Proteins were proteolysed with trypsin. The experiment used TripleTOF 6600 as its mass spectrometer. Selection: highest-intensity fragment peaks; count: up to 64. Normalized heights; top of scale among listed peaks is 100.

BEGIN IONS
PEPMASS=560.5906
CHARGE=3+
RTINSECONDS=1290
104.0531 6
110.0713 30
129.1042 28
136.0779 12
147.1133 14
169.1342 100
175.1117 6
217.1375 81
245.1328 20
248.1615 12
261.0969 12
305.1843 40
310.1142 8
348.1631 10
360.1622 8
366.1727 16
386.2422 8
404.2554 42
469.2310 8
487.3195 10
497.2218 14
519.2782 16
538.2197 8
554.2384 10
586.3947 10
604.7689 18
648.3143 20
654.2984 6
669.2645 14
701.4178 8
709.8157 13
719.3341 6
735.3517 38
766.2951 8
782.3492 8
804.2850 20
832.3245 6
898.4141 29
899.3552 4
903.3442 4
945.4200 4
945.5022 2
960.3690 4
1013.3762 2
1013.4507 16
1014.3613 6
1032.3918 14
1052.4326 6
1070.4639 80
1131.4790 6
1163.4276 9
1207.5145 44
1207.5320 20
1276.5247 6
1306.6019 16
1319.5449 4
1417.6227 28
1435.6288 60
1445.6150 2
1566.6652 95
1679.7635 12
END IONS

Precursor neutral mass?
By the relation M = (m/z − 1.00728) × 3, M is 1678.750 Da.

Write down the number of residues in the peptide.
The peptide is 15 residues long.

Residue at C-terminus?
The residue is lysine (K).

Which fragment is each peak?
104.0531 (imm. M), 110.0713 (imm. H), 129.1042 (y1-H2O), 136.0779 (imm. Y), 147.1133 (y1), 217.1375 (a2), 245.1328 (b2), 248.1615 (y2), 305.1843 (y3), 310.1142 (internal-HGD), 360.1622 (internal-MEV), 386.2422 (y4-H2O), 404.2554 (y4), 497.2218 (internal-MEVH), 519.2782 (y5), 648.3143 (y6), 709.8157 (y13-NH3^2+), 735.3517 (y7), 782.3492 (b7), 898.4141 (y8), 945.4200 (b8), 1013.4507 (y9), 1052.4326 (y10-H2O), 1070.4639 (y10), 1207.5145 (y11), 1276.5247 (b11), 1306.6019 (y12), 1417.6227 (y13-H2O), 1435.6288 (y13), 1566.6652 (y14), 1679.7635 (p)

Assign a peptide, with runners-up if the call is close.
* LMEVHGDYSEDVGTK, probability 0.99

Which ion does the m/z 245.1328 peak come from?
The peak at m/z 245.1328 is assigned to b2, which represents the first 2 residues (LM), charge 1+.

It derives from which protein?
Small ribosomal subunit protein eS1 (Q8GTE3), residues 228 to 242.